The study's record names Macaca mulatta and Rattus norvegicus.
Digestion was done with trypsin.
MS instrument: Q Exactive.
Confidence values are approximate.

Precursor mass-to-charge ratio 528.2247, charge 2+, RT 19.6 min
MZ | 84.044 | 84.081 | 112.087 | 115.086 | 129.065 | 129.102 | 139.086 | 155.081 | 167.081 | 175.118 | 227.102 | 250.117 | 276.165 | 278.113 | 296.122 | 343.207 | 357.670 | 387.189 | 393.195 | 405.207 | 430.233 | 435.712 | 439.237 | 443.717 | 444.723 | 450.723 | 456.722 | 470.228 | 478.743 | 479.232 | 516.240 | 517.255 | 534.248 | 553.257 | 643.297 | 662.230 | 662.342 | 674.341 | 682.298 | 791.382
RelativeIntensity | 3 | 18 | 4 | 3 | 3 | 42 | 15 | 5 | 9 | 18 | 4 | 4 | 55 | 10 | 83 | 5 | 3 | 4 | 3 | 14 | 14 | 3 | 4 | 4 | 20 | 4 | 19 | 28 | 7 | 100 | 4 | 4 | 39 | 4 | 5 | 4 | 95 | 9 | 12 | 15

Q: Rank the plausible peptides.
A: S(ph)PEKEETR [near certain]

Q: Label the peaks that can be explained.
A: imm(E-H2O) 84.044, imm(K-NH3) 84.081, imm(R-NH3) 112.087, b_2-H3PO4+ 167.081, y_1+ 175.118, internal PE 227.102, y_2+ 276.165, b_3-H3PO4+ 296.122, y_6-H2O++ 387.189, y_3+ 405.207, y_7-H2O++ 435.712, y_7++ 444.723, prec-H3PO4++ 479.232, y_4-H2O+ 516.240, y_4+ 534.248, b_5-H3PO4+ 553.257, y_5+ 662.342, b_6-H3PO4+ 682.298, y_6+ 791.382

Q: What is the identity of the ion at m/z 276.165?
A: That peak, m/z 276.165, is y_2+: the last 2 residues (TR), charge 1+.

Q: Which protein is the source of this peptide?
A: Neurofilament heavy polypeptide (Nefh, P16884, Rattus norvegicus), residues 860 to 867.

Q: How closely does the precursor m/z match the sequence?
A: The theoretical m/z is 528.2239, which gives an error of +1.5 ppm.